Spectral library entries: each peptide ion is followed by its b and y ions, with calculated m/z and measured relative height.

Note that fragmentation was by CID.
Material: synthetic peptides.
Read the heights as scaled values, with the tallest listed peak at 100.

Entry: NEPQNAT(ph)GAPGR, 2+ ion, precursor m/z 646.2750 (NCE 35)
244.093 3 b(2)
329.193 28 y(3)
400.230 1 y(4)
457.252 4 y(5)
476.206 16 y(9)++
524.732 100 y(10)++
583.247 2 b(5)
589.253 6 y(11)++
638.266 7 y(6)
709.303 2 y(7)
823.346 3 y(8)
963.357 11 b(9)
1048.457 10 y(10)

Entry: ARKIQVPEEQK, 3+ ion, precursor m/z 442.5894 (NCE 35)
147.113 4 y(1)
228.146 7 b(2)
275.171 17 y(2)
299.195 3 b(5)++
315.658 44 y(5)++
348.729 36 b(6)++
356.240 12 b(3)
365.193 3 y(6)++
397.256 3 b(7)++
404.214 7 y(3)
461.777 9 b(8)++
469.325 6 b(4)
485.764 4 y(8)++
526.298 63 b(9)++
533.257 7 y(4)
590.328 15 b(10)++
597.383 12 b(5)
630.309 100 y(5)
696.452 28 b(6)
729.378 8 y(6)

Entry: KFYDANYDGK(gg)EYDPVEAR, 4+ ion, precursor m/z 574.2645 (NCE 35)
175.119 3 y(1)
246.156 25 y(2)
276.171 3 b(2)
277.634 2 b(4)++
286.164 100 y(5)++
313.153 2 b(5)++
343.677 12 y(6)++
370.174 6 b(6)++
375.199 52 y(3)
425.209 6 y(7)++
426.542 3 y(10)+++
439.234 7 b(3)
451.706 28 b(7)++
464.885 10 y(11)+++
474.267 17 y(4)
482.549 1 b(11)+++
489.730 3 y(8)++
509.219 29 b(8)++
519.239 20 y(12)+++
536.904 7 b(12)+++
537.730 5 b(9)++
554.261 17 b(4)
557.253 17 y(13)+++
607.597 21 b(14)+++
610.799 7 y(9)++
619.275 2 y(15)+++
625.298 19 b(5)
639.310 38 y(10)++
640.620 10 b(15)+++
658.799 8 b(10)++
673.629 2 y(16)+++
683.634 44 b(16)+++
686.347 9 y(6)
696.823 81 y(11)++
707.313 14 b(17)+++
722.652 9 y(17)+++
723.320 24 b(11)++
739.341 34 b(6)
778.355 23 y(12)++
804.852 13 b(12)++
835.376 2 y(13)++
849.410 3 y(7)
862.365 55 b(13)++
870.895 1 y(14)++
902.404 11 b(7)
910.892 7 b(14)++
960.426 2 b(15)++
978.453 2 y(8)
1017.431 2 b(8)

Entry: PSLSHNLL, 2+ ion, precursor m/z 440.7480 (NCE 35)
132.102 2 y(1)
185.092 7 b(2)
245.186 8 y(2)
261.637 1 b(5)++
298.176 2 b(3)
318.659 72 b(6)++
359.229 5 y(3)
375.201 100 b(7)++
385.208 3 b(4)
496.288 4 y(4)
522.267 11 b(5)
583.320 8 y(5)
636.310 20 b(6)
696.404 14 y(6)
749.394 11 b(7)
783.436 11 y(7)

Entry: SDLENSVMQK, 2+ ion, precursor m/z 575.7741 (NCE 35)
203.066 10 b(2)
275.171 21 y(2)
296.660 2 y(5)++
316.150 31 b(3)
353.681 4 y(6)++
406.212 85 y(3)
418.203 6 y(7)++
445.193 48 b(4)
474.745 96 y(8)++
505.280 33 y(4)
532.258 40 y(9)++
559.236 44 b(5)
592.312 38 y(5)
646.268 40 b(6)
706.355 100 y(6)
745.336 40 b(7)
835.398 73 y(7)
876.377 15 b(8)
948.482 27 y(8)
1004.435 38 b(9)